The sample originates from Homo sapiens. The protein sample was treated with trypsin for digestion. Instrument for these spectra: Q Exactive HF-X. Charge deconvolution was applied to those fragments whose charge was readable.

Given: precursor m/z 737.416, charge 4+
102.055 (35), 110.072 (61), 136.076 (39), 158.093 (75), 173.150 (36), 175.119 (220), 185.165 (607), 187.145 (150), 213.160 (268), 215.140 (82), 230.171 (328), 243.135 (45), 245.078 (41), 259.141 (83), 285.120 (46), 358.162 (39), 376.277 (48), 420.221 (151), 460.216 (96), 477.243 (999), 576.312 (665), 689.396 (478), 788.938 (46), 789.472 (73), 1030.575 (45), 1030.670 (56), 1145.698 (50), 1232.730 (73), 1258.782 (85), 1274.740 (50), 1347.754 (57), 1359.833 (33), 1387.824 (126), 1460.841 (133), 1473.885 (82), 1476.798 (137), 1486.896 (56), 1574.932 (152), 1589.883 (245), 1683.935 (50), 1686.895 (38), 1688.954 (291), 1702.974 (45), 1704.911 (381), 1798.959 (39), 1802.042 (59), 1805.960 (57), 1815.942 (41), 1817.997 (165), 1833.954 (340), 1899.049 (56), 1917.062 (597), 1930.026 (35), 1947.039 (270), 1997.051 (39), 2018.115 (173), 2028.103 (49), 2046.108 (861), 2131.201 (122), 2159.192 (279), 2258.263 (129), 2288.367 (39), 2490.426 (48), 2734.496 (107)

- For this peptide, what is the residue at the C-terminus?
  Arginine, symbol R.

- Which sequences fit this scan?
  VLEDSDLK(tmt)K(tmt)SDIDEIVLVGGSTR, confident

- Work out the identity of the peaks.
  imm E at 102.055, y1-NH3 at 158.093, y1 at 175.119, a2 at 185.165, b2 at 213.160, int(LE-CO) at 215.140, cleaved tag at 230.171, int(LE) at 243.135, int(ED) at 245.078, y2-NH3 at 259.141, int(LED) at 358.162, y4 at 420.221, y5-NH3 at 460.216, y5 at 477.243, y6 at 576.312, y7 at 689.396, b9 at 1486.896, b11 at 1688.954, b12 at 1802.042, b13-H2O at 1899.049, b13 at 1917.062, a14 at 2018.115, b14-H2O at 2028.103, b14 at 2046.108, a15 at 2131.201, b15 at 2159.192, b16 at 2258.263, y17 at 2288.367, y19 at 2490.426, y21 at 2734.496

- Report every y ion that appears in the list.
  y1, y4, y5, y6, y7, y17, y19 and y21.

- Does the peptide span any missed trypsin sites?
  Yes: after K8 and K9 (2 in all).

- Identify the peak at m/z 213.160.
  The ion b2 accounts for m/z 213.160: the first 2 residues (VL), charge 1+.